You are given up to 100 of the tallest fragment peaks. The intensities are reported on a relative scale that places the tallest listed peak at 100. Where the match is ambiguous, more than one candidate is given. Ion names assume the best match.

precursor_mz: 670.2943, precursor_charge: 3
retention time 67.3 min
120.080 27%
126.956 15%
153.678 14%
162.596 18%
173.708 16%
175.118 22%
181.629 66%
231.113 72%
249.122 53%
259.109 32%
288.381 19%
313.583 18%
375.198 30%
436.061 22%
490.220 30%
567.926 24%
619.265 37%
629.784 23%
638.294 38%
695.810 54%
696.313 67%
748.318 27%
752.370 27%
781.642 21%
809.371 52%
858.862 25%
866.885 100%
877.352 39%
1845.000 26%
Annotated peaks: y1 at 175.118, y3 at 375.198, y4 at 490.220, y6 at 748.318, y7 at 877.352, y10++ at 638.294, y13++ at 809.371, y14++ at 866.885, b11++ at 695.810, y10-NH3++ at 629.784, b2-H2O at 259.109, a2 at 249.122, imm(F) at 120.080, b11++ isotope at 696.313
Candidate: EFDNLDRIEEEEDAER 99%
Modified residues: none | Chemical formula: C82H125N23O36 | Calculated monoisotopic mass: 2007.8658 Da | Precursor mass error: -2.3 ppm | Bond coverage: 9 of 15 | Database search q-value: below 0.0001 | Neutral mass: 2007.861 Da | Order not fixed by the main ion series: E1-F2, N4-D6, R7-E9, A14-E15

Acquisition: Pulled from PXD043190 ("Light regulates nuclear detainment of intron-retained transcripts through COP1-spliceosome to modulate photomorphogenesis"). organism=Arabidopsis thaliana. Recorded for this sample: genotype: DCS2 overexpression (YFP tag); treatment: immunoprecipitation bait DCS2 (YFP tag). Proteins were subjected to digestion with trypsin. Mass spectrometer: Orbitrap Fusion. Fragmentation method: HCD.